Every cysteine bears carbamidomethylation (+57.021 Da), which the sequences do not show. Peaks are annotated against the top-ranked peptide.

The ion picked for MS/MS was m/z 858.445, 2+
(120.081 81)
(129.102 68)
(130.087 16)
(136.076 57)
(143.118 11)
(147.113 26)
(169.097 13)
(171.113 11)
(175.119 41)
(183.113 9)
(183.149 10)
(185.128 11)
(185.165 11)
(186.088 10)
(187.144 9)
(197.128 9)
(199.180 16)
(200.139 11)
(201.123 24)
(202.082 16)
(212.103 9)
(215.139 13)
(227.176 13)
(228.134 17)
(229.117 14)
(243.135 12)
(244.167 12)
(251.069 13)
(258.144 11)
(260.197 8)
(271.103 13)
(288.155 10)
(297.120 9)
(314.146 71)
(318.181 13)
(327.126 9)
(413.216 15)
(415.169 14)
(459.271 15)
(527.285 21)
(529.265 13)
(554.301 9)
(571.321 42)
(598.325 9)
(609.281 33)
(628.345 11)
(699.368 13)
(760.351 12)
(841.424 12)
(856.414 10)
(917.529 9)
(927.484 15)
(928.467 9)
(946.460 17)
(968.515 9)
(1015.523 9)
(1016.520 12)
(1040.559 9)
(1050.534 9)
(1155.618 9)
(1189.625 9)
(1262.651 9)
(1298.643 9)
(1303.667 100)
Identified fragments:
* 147.11 = y1
* 244.17 = y2
* 527.29 = y5
* 598.33 = y6
* 699.37 = y7
* 927.48 = y9
* 1040.56 = y10
* 1298.64 = y12
* 171.11 = b2
* 318.18 = b3
* 1016.52 = b9
* 129.10 = y1-H2O
* 130.09 = y1-NH3
* 143.12 = a2
* 120.08 = immonium F
Candidates:
1. GLFVEEIEVTAPDAPK isolated at M+1 (highly likely)
Neutral mass: 1714.875 Da (M+1 peak)
Order not shown by the fragments: G1-L2, E8-V9, P12-A14

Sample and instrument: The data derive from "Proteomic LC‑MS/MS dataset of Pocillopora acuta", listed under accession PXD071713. Organism(s): Pocillopora acuta. Recorded for this sample: material: whole larvae (pool of 10); time: planula larva. The protease used was trypsin. Data were collected with HCD fragmentation on Q Exactive HF.